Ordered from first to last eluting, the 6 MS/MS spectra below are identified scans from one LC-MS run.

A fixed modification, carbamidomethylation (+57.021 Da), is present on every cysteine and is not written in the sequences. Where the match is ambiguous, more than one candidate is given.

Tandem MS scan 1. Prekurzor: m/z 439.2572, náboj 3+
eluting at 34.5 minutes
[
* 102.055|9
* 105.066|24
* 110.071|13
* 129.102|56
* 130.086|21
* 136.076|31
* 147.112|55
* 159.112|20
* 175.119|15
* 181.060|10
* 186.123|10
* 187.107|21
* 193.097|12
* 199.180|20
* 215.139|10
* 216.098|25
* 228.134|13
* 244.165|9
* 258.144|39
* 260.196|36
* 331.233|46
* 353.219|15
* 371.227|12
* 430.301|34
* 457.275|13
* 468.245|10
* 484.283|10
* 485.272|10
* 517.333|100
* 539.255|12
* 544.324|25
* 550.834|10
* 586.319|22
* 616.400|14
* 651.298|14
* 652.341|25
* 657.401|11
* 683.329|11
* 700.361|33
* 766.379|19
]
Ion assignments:
m/z 147.112: y1
m/z 260.196: y2
m/z 331.233: y3
m/z 430.301: y4
m/z 517.333: y5
m/z 616.400: y6
m/z 550.834: y10++
m/z 216.098: b2
m/z 457.275: b4
m/z 586.319: b5
m/z 700.361: b6
m/z 129.102: y1-H2O
m/z 130.086: y1-NH3
m/z 683.329: b6-NH3
m/z 159.112: VS-CO internal
m/z 187.107: VS internal
m/z 258.144: SVA internal
m/z 353.219: KLE-H2O internal
m/z 371.227: KLE internal
m/z 485.272: KLEN internal
m/z 102.055: immonium E
Candidates:
  SQKLENVSVALK (99%)
Calculated mass: 1314.7507 Da
Backbone bonds with an ion: 9 of 11

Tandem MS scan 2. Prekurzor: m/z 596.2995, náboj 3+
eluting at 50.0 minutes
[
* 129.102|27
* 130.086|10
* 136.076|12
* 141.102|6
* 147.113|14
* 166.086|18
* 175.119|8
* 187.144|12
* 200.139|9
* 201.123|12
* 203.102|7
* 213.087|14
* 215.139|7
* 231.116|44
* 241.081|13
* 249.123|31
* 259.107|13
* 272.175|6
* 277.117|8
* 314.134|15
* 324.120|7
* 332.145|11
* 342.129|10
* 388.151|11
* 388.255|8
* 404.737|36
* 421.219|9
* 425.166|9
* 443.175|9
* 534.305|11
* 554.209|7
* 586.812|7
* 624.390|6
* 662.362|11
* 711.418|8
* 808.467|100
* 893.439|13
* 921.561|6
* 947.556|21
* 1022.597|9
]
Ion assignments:
m/z 147.113: y1
m/z 388.255: y3
m/z 711.418: y6
m/z 808.467: y7
m/z 404.737: y7++
m/z 1022.597: y9
m/z 277.117: b2
m/z 129.102: y1-H2O
m/z 130.086: y1-NH3
m/z 259.107: b2-H2O
m/z 388.151: b3-H2O
m/z 249.123: a2
m/z 187.144: TI-CO internal
m/z 215.139: TI internal
m/z 314.134: TET-H2O internal
m/z 332.145: TET internal
m/z 421.219: PSHV internal
m/z 534.305: PSHVL internal
m/z 662.362: PSHVLQ internal
Candidates:
  EFEETETIPSHVLQK (99%)
Calculated mass: 1785.8785 Da
Backbone bonds with an ion: 6 of 14
Protein match: Acyl-CoA dehydrogenase family member 9, mitochondrial (A0A7M7QD09)

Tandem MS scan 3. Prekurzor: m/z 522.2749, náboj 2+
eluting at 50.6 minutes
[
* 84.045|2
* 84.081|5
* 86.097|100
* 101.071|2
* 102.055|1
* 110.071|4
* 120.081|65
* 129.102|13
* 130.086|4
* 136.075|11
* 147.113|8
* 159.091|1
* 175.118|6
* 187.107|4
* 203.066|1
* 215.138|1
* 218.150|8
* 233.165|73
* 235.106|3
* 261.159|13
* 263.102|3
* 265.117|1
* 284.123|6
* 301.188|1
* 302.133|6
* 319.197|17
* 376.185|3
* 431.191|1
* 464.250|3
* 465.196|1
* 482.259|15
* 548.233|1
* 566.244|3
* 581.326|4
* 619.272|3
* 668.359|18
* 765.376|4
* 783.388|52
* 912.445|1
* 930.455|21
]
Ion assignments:
m/z 147.113: y1
m/z 218.150: y2
m/z 319.197: y3
m/z 482.259: y4
m/z 581.326: y5
m/z 668.359: y6
m/z 783.388: y7
m/z 930.455: y8
m/z 261.159: b2
m/z 376.185: b3
m/z 129.102: y1-H2O
m/z 130.086: y1-NH3
m/z 301.188: y3-H2O
m/z 464.250: y4-H2O
m/z 765.376: y7-H2O
m/z 912.445: y8-H2O
m/z 233.165: a2
m/z 187.107: SV internal
m/z 203.066: DS internal
m/z 235.106: FD-CO internal
m/z 263.102: FD internal
m/z 265.117: YT internal
m/z 284.123: DSV-H2O internal
m/z 302.133: DSV internal
m/z 465.196: DSVY internal
m/z 84.081: immonium K-NH3
m/z 86.097: immonium L/I
m/z 120.081: immonium F
m/z 136.075: immonium Y
Candidates:
  LFDSVYTAK (99%)
Calculated mass: 1042.5335 Da
Backbone bonds with an ion: 8 of 8
Protein match: Apolipophorins (100120378, A0A7M7G5E8)

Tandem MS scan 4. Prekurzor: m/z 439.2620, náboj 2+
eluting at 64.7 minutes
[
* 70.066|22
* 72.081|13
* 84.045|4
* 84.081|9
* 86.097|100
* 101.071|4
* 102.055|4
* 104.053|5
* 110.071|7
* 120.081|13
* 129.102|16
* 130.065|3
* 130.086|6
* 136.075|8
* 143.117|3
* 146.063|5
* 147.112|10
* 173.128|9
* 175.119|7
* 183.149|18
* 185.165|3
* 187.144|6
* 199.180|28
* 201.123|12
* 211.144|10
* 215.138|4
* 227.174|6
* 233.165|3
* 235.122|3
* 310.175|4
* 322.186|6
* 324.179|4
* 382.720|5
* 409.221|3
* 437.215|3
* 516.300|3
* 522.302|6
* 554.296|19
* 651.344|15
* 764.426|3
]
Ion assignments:
m/z 175.119: y1
m/z 322.186: y2
m/z 409.221: y3
m/z 522.302: y4
m/z 651.344: y5
m/z 764.426: y6
m/z 382.720: y6++
m/z 227.174: b2
m/z 199.180: a2
m/z 173.128: LS-CO internal
m/z 201.123: LS internal
m/z 84.045: immonium E-H2O
m/z 86.097: immonium L/I
m/z 102.055: immonium E
m/z 120.081: immonium F
Candidates:
  LIELSFR (98%)
Calculated mass: 876.5069 Da
Backbone bonds with an ion: 6 of 6

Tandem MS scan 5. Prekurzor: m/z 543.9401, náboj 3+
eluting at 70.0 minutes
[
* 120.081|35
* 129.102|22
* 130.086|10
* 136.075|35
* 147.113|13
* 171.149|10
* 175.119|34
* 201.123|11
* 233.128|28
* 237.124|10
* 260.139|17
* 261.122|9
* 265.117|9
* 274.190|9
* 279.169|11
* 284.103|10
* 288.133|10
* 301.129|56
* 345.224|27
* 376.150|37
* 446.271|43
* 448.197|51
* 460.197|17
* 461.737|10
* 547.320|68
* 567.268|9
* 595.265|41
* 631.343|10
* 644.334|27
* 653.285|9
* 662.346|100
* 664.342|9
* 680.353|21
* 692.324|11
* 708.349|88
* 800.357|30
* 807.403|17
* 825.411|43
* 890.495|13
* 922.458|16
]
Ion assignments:
m/z 175.119: y1
m/z 274.190: y2
m/z 345.224: y3
m/z 446.271: y4
m/z 547.320: y5
m/z 662.346: y6
m/z 825.411: y7
m/z 922.458: y8
m/z 461.737: y8++
m/z 301.129: b2
m/z 448.197: b3
m/z 595.265: b4
m/z 708.349: b5
m/z 644.334: y6-H2O
m/z 807.403: y7-H2O
m/z 567.268: a4
m/z 680.353: a5
m/z 233.128: PY-CO internal
m/z 261.122: PY internal
m/z 376.150: PYD internal
m/z 120.081: immonium F
m/z 136.075: immonium Y
Candidates:
  YHFFLPYDTTAVR (99%)
Calculated mass: 1628.7987 Da
Backbone bonds with an ion: 11 of 12
Protein match: NADH dehydrogenase [ubiquinone] 1 beta subcomplex subunit 5, mitochondrial (100120964, A0A7M6UFS4)

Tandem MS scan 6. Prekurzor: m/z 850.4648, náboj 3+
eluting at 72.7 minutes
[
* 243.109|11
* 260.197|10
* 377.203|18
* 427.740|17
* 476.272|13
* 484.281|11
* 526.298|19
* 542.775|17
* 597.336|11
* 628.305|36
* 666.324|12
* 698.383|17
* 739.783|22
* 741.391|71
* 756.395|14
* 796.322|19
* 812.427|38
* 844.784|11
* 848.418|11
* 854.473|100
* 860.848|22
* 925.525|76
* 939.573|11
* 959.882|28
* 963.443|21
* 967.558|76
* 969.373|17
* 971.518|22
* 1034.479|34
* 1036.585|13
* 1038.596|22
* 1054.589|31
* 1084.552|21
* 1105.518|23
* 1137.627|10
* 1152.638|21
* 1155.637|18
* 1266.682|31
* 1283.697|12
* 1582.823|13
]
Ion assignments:
m/z 260.197: y2
m/z 526.298: y4
m/z 597.336: y5
m/z 698.383: y6
m/z 812.427: y7
m/z 1038.596: y9
m/z 1152.638: y10
m/z 1266.682: y11
m/z 1582.823: y14
m/z 628.305: b5
m/z 741.391: b6
m/z 854.473: b7
m/z 427.740: b7++
m/z 967.558: b8
m/z 484.281: b8++
m/z 1054.589: b9
m/z 1155.637: b10
m/z 1283.697: b11
m/z 756.395: b13++
m/z 1036.585: b9-H2O
m/z 1137.627: b10-H2O
m/z 844.784: parent-NH3+++
m/z 243.109: QN internal
Candidates:
  RQEVDILLSTQNNILNTAHEIK (99%)
Calculated mass: 2548.3609 Da
Backbone bonds with an ion: 14 of 21
Protein match: L-type lectin-like domain-containing protein (A0A7M7QLK1)

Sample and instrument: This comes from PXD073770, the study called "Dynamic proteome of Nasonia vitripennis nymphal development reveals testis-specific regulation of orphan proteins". The biological source of the sample is Nasonia vitripennis. For digestion, trypsin was used. Recorded on Q Exactive HF.